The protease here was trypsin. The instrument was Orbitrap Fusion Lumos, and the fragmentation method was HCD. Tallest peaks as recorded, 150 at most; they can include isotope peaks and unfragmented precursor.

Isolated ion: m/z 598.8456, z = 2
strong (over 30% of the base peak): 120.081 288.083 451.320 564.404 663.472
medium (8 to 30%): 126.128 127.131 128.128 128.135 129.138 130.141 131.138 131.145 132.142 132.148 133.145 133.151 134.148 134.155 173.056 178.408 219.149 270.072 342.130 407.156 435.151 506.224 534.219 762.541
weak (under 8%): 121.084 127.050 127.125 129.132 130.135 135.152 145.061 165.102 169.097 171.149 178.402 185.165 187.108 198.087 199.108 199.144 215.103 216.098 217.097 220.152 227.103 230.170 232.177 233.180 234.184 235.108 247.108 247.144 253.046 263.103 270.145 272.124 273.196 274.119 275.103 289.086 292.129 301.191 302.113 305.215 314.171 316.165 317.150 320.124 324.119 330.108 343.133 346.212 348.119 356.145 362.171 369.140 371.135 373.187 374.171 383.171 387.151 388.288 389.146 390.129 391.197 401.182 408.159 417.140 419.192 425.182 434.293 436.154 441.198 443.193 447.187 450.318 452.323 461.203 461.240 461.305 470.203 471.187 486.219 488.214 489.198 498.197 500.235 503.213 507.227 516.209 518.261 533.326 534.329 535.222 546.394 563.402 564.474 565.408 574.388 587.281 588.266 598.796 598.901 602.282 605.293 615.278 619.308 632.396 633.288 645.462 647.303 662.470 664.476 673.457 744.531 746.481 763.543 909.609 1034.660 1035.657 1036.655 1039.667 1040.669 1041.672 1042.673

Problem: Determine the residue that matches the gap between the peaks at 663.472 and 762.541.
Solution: The gap equals 99.069 and corresponds to valine (V), which has a residue mass of 99.068.

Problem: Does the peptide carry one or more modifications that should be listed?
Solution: Yes, the peptide carries a TMTpro tag on K8.

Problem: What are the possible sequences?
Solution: DGDFVVLK(tmtpro) (confidence 99%)

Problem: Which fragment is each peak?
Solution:
mz,ion
120.081,F immonium
121.084,F immonium iso1
126.128,tag reporter
127.125,tag reporter
127.131,tag reporter
128.128,tag reporter
128.135,tag reporter
129.132,tag reporter
129.138,tag reporter
130.135,tag reporter
130.141,tag reporter
131.138,tag reporter
131.145,tag reporter
132.142,tag reporter
132.148,tag reporter
133.145,tag reporter
133.151,tag reporter
134.148,tag reporter
134.155,tag reporter
135.152,tag reporter
145.061,a2+
171.149,int VV-CO
173.056,b2+
199.144,int VV
219.149,int FV-CO
220.152,int FV-CO iso1
235.108,int DF-CO
247.144,int FV
263.103,int DF
270.072,b3-H2O+
288.083,b3+
289.086,b3+ iso1
305.215,tag ion
320.124,int GDF
346.212,int FVV
362.171,int DFV
407.156,a4+
408.159,a4+ iso1
417.140,b4-H2O+
419.192,int GDFV
434.293,y1-NH3+
435.151,b4+
436.154,b4+ iso1
451.320,y1+
452.323,y1+ iso1
461.240,int DFVV
506.224,a5+
507.227,a5+ iso1
516.209,b5-H2O+
534.219,b5+
535.222,b5+ iso1
546.394,y2-H2O+
564.404,y2+
565.408,y2+ iso1
605.293,a6+
615.278,b6-H2O+
633.288,b6+
645.462,y3-H2O+
663.472,y3+
664.476,y3+ iso1
744.531,y4-H2O+
762.541,y4+
763.543,y4+ iso1
909.609,y5+

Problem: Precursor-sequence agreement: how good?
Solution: The calculated value is m/z 598.8459, and the resulting error is -0.6 ppm.

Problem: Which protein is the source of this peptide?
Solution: tRNA (adenine(58)-N(1))-methyltransferase non-catalytic subunit TRM6 (TRMT6, Q9UJA5), residues 22 to 29.

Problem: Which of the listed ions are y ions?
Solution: y1, y2, y3, y4 and y5.

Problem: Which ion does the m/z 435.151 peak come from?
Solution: m/z 435.151 is assigned as b4+, that is, the first 4 residues (DGDF), charge 1+.